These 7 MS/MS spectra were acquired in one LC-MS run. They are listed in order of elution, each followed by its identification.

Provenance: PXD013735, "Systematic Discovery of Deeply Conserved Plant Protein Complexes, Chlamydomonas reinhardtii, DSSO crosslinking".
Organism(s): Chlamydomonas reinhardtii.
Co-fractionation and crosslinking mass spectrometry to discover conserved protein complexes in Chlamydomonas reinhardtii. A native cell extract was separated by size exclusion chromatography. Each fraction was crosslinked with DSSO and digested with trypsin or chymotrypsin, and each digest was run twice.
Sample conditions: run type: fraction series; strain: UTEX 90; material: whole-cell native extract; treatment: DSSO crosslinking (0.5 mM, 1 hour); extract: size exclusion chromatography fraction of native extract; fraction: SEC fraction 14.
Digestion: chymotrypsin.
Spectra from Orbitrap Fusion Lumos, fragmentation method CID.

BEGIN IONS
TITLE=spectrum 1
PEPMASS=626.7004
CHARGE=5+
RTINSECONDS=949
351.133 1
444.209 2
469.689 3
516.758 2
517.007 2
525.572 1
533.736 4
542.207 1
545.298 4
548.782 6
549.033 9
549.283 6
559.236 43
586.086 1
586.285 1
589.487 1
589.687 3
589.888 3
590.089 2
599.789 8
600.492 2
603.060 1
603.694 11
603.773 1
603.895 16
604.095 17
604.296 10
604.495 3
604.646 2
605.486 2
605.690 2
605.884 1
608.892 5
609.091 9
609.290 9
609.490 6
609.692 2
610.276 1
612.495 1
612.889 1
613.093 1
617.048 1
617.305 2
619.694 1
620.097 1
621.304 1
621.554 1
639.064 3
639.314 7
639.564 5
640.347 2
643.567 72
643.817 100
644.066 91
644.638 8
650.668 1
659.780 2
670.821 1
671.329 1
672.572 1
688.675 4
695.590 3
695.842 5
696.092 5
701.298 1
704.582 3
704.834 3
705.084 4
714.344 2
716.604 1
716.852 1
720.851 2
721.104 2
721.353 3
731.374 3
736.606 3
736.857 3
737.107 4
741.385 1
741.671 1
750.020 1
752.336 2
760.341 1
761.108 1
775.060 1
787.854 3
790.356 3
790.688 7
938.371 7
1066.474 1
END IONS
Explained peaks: y3 351.133, b4 444.209, y8 2+ 469.689, y14 3+ 525.572, y9 2+ 533.736, b5-NH3 542.207, b5 559.236, y27 5+ 589.487, y27 5+ M+1 589.687, y27 5+ M+2 589.888, y27 5+ M+3 590.089, b11 2+ 599.789, y28 5+ 603.694, y28 5+ M+1 603.895, y28 5+ M+2 604.095, y28 5+ M+3 604.296, b18 3+ 604.646, y18 3+ 644.638, y11 2+ 659.780, b13 2+ 670.821, b20 3+ 688.675, b14 2+ 714.344, b21 3+ 731.374, y13 2+ 752.336, y14 2+ 787.854, y8 938.371, y9 1066.474
Proposed peptide: DAKEDARLSPDAASKAGKHDKPSKC[Carbamidomethyl]DTC[Carbamidomethyl]A
Confidence: 90%

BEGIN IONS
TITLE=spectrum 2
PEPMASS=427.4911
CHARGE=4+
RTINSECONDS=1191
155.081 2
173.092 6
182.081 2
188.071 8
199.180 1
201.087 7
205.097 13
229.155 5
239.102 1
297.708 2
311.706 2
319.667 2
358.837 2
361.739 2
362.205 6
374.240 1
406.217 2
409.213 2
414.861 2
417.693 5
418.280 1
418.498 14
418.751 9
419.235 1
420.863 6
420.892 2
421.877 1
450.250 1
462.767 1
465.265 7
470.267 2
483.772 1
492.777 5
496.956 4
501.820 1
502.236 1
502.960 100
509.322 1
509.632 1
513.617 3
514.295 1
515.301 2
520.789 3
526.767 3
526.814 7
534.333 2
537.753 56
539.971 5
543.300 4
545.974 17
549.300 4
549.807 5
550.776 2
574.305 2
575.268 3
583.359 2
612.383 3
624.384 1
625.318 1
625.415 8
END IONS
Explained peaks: a2 173.092, y1 182.081, b2 201.087, y2 239.102, y6 2+ 362.205, y12 3+ 465.265, b9-H2O 2+ 483.772, b9 2+ 492.777, y13 3+ 502.960, y14 3+ 545.974
Proposed peptide: AELTRVGKEDKLKGY
Confidence: 90%

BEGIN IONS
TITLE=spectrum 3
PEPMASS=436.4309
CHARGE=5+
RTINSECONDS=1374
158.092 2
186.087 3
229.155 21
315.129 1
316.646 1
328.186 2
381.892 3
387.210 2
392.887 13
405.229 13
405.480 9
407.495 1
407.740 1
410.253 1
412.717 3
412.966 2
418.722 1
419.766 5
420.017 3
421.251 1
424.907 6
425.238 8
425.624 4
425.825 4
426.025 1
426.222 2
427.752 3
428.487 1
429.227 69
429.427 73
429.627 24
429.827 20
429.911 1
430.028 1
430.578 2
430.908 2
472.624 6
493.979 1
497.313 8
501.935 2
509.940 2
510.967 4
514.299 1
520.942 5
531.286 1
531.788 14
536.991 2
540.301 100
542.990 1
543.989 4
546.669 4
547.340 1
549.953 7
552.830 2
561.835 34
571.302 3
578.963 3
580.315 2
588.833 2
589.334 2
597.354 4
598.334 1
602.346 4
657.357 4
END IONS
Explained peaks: y7 2+ 418.722, y13 3+ 501.935, y14 3+ 520.942, b5 531.286, y15 3+ 549.953, y16 3+ 578.963
Proposed peptide: SRLSSSGPKAEELPRSRSSF
Confidence: 90%

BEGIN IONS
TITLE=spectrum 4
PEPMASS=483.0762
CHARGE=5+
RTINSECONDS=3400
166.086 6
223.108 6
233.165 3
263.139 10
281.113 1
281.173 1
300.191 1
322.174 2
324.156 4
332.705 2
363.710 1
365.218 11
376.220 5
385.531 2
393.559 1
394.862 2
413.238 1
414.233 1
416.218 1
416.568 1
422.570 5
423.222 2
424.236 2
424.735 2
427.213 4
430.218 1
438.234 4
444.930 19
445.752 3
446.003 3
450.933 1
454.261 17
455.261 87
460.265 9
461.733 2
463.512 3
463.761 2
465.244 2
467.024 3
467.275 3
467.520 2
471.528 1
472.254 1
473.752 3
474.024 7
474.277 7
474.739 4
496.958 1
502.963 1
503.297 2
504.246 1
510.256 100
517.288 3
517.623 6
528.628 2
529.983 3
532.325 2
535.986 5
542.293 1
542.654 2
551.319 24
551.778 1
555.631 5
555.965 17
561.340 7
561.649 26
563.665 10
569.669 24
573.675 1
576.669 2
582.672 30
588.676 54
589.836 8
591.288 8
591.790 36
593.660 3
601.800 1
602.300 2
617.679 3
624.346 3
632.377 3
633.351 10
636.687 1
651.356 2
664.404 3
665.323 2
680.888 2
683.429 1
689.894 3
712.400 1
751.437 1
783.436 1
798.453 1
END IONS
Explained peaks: y1 166.086, y2 263.139, y5 2+ 281.173, y7 2+ 365.218, b15 3+ 528.628, y5 561.340, b16 3+ 561.649, b18 3+ 617.679, y6 632.377, b19 3+ 636.687, y7-NH3 712.400, b15-H2O 2+ 783.436
Proposed peptide: TAVKEEVKAEAKAVEVPAGLKPF
Confidence: 90%
Another precursor seems to contribute: VADRRVIVPGDSLKVTGF, 4+, precursor 483.03. Ions: y2 223.108, y3 324.156, y4 423.222, y5 551.319, y6 664.404, y7 751.437

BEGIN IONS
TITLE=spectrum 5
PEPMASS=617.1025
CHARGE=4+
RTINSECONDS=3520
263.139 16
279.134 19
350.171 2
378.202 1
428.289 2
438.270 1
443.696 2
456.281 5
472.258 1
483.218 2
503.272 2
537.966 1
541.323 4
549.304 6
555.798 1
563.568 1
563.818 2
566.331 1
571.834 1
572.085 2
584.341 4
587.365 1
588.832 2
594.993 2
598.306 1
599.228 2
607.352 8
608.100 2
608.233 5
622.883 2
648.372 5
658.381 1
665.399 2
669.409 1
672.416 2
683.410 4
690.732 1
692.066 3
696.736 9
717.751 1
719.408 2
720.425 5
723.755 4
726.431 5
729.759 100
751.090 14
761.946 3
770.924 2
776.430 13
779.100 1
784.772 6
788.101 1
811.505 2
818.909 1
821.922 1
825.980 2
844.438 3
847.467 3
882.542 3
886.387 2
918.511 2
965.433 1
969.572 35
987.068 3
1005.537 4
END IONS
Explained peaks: y2 279.134, y3 378.202, b9 2+ 472.258, b16 3+ 537.966, y15 3+ 541.323, b11-H2O 2+ 555.798, y21 4+ 563.568, y21 4+ M+1 563.818, y22 4+ 588.832, y12 2+ 669.409, b20 3+ 696.736, y13 2+ 726.431, b21 3+ 729.759, y21 3+ 751.090, y14 2+ 761.946, b15 2+ 770.924, y22 3+ 784.772, b8 844.438
Proposed peptide: ITSAKEVDVANGARKAIIIHVPY
Confidence: 99%

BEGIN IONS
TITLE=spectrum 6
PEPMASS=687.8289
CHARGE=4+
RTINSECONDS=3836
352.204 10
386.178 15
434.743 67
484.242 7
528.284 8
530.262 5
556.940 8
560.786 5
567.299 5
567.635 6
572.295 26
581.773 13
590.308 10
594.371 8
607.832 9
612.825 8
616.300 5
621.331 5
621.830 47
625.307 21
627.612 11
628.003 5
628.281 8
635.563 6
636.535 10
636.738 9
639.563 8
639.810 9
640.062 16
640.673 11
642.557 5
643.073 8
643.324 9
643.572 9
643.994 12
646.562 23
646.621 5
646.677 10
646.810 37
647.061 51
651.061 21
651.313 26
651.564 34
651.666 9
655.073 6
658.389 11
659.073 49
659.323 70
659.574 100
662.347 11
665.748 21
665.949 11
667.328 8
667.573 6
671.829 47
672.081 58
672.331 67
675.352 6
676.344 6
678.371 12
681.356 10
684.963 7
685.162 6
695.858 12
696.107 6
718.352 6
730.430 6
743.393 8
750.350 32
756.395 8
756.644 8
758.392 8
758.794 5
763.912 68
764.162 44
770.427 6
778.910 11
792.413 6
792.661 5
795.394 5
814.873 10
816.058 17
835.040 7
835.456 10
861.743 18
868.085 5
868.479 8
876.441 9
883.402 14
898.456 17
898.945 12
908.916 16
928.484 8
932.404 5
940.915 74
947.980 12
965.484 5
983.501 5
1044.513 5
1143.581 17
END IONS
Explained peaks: y8 2+ 434.743, y10 2+ 560.786, y11-H2O 2+ 616.300, y11 2+ 625.307, b15 3+ 627.612, b16 3+ 646.621, y22 4+ 659.073, y22 4+ M+1 659.323, y22 4+ M+2 659.574, prec-CH4SO 4+ 671.829, prec-CH4SO 4+ M+1 672.081, prec-CH4SO 4+ M+2 672.331, b12 2+ 750.350, b13 2+ 814.873, b21 3+ 816.058, b22 3+ 861.743, y8 868.479, b14 2+ 883.402, b15-NH3 2+ 932.404, b15 2+ 940.915, y9 983.501
Proposed peptide: DYRM[Oxidation]GTLIDRFDEHDGPVRGVHF
Confidence: 90%

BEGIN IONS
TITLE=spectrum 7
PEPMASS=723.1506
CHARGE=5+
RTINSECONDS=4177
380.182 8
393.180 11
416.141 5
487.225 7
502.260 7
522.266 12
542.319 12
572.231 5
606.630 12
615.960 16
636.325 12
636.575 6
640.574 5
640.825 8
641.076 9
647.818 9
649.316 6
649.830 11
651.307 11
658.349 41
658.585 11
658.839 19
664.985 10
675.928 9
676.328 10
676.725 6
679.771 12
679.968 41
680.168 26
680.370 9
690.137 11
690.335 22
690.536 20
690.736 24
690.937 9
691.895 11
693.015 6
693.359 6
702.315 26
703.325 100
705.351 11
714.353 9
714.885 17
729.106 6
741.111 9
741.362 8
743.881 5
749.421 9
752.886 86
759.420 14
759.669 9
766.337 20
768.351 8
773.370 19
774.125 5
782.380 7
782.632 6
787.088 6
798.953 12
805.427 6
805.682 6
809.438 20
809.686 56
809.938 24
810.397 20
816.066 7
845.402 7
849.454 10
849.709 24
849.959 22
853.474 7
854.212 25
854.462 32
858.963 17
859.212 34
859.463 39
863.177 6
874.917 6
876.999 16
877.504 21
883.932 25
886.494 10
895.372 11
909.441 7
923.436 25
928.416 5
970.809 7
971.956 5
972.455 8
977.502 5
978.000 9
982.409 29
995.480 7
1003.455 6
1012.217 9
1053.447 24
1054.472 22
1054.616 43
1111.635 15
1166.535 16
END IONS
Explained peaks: b4 487.225, y13 3+ 502.260, y4 522.266, b16 3+ 615.960, y11 2+ 647.818, y5 651.307, b17 3+ 664.985, y19 3+ 693.015, b6 702.315, b18 3+ 703.325, y13-H2O 2+ 743.881, y13 2+ 752.886, y6 766.337, b12 2+ 768.351, b20 3+ 773.370, y14 2+ 810.397, b21 3+ 816.066, b14 2+ 845.402, y15-H2O 2+ 874.917, y15 2+ 883.932, y7 895.372, b16 2+ 923.436, b8 928.416, y25 3+ 970.809, y8 982.409, y9 1053.447, b18 2+ 1054.472, y10 1166.535
Proposed peptide: RNSETNPEKRC[Carbamidomethyl]YPGGVFDPLKLASEDEERAF
Confidence: 99%